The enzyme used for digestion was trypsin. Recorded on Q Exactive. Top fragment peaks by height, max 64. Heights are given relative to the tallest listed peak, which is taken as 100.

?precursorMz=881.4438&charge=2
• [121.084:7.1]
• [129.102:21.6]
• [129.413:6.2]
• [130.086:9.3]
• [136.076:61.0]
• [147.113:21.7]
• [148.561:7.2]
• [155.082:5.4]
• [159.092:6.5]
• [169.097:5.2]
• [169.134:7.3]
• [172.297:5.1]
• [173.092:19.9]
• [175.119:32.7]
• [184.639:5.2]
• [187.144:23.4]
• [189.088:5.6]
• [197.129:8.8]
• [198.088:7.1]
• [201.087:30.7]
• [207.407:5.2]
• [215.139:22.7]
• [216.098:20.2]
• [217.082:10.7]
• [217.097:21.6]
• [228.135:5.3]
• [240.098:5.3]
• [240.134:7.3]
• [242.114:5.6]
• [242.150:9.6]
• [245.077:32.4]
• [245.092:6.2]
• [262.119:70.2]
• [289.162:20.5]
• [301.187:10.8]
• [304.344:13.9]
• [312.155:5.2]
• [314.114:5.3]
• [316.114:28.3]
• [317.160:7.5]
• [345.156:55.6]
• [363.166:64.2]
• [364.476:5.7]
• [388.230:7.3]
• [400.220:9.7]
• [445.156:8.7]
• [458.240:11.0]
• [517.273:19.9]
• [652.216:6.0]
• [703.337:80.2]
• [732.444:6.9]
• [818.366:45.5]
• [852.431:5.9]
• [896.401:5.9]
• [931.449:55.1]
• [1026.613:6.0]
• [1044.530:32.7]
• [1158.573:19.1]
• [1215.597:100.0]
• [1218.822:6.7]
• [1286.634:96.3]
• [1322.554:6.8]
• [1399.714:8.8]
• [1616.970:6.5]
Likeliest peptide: FNTLAGNLLDGEEVNR
Match confidence: very high, 99%
Other candidates: none
PTMs: none | Chemical formula: C75H120N22O27 | Calculated monoisotopic mass: 1760.8693 Da | Error: +2.1 ppm | Matched intensity: 67% | Stretches of unproven order: F1-N2, G11-E12
Annotation:
1215.597 → y11
1286.634 → y12
703.337 → y6
262.119 → b2
363.166 → b3
345.156 → b3-18
931.449 → y8
818.366 → y7
175.119 → y1
1044.530 → y9
316.114 → internal GEE
187.144 → internal TL-28
215.139 → internal TL
289.162 → y2
216.098 → internal NT
517.273 → y4
1158.573 → y10
458.240 → b4-18
400.220 → internal NTLA
242.150 → internal LAG
1399.714 → y13
197.129 → internal TL-18
388.230 → y3
198.088 → internal NT-18
245.092 → b2-17
228.135 → internal NL